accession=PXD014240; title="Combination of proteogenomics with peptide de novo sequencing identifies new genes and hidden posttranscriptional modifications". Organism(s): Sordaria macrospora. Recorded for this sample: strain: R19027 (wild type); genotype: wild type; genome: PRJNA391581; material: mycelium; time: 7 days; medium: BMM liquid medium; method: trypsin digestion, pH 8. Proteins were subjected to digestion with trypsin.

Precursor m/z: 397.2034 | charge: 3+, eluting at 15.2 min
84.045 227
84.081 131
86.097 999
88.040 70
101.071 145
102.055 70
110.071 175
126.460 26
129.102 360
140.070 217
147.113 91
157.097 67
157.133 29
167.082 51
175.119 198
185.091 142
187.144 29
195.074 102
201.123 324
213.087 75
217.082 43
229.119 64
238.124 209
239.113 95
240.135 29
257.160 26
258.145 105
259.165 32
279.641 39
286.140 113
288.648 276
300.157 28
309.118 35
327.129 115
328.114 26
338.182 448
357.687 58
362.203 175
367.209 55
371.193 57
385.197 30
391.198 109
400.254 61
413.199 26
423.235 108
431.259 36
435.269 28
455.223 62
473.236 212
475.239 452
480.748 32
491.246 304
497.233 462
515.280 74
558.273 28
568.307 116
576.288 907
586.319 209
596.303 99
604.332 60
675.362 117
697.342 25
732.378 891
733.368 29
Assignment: QTDLGVTHYR
ID confidence: confident
Runners-up: none
PTMs: none | Formula: C51H80N16O17 | Share of listed intensity explained: 74% | Bond coverage: 8 of 9 | Measured neutral mass: 1188.588 Da
Annotation:
| m/z | ion |
|---|---|
| 84.045 | imm(Q-17) |
| 86.097 | imm(L/I) |
| 88.040 | imm(D) |
| 101.071 | a1 |
| 110.071 | imm(H) |
| 129.102 | internal GV-28 |
| 157.097 | internal GV |
| 175.119 | y1 |
| 201.123 | internal VT |
| 213.087 | b2-17 |
| 217.082 | internal TD |
| 229.119 | internal DL |
| 238.124 | y3^2 |
| 239.113 | internal TH |
| 240.135 | internal GVT-18 |
| 258.145 | internal GVT |
| 279.641 | y4-18^2 |
| 286.140 | internal DLG |
| 288.648 | y4^2 |
| 327.129 | b3-18 |
| 328.114 | b3-17 |
| 338.182 | y2 |
| 357.687 | y6-18^2 |
| 391.198 | p-18^3 |
| 423.235 | y7^2 |
| 475.239 | y3 |
| 480.748 | y8^2 |
| 497.233 | b5-18 |
| 558.273 | y4-18 |
| 576.288 | y4 |
| 596.303 | b6-18 |
| 675.362 | y5 |
| 732.378 | y6 |